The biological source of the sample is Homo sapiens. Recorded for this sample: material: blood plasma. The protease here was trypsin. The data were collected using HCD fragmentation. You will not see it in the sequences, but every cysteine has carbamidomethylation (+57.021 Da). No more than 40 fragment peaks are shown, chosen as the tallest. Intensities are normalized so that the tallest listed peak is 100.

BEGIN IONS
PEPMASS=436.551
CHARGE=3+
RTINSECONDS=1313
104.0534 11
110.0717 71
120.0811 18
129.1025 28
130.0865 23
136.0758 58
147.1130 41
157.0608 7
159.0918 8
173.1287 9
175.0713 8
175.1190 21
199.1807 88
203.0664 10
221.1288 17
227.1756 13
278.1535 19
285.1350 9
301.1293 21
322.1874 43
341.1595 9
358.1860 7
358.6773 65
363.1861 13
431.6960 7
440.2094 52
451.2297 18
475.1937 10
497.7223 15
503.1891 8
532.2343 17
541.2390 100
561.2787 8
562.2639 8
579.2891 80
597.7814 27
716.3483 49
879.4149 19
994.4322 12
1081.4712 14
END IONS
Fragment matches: 175.12 -> y1 +R, 322.19 -> y2 +F, 451.23 -> y3 +Q[Deamidated], 579.29 -> y4 +Q, 716.35 -> y5 +H, 358.68 -> y5++, 879.41 -> y6 +Y, 440.21 -> y6++, 994.43 -> y7 +D, 497.72 -> y7++, 1081.47 -> y8 +S, 541.24 -> y8++, 597.78 -> y9++ +I, 227.18 -> b2 +II, 561.28 -> y4-H2O, 562.26 -> y4-NH3, 431.70 -> y6-NH3++, 532.23 -> y8-H2O++, 199.18 -> a2, 175.07 -> internal-SD-CO, 203.07 -> internal-SD, 301.13 -> internal-YH, 503.19 -> internal-SDYH, 110.07 -> immonium H, 120.08 -> immonium F, 136.08 -> immonium Y
Best candidate: IISDYHQQ[Deamidated]FR
Match confidence: 98%
Alternative assignments: none found
Calculated mass: 1306.6306 Da
Explained intensity: 80%
Backbone bonds with an ion: 9 of 9
Organism: Homo sapiens
Neutral mass: 1306.631 Da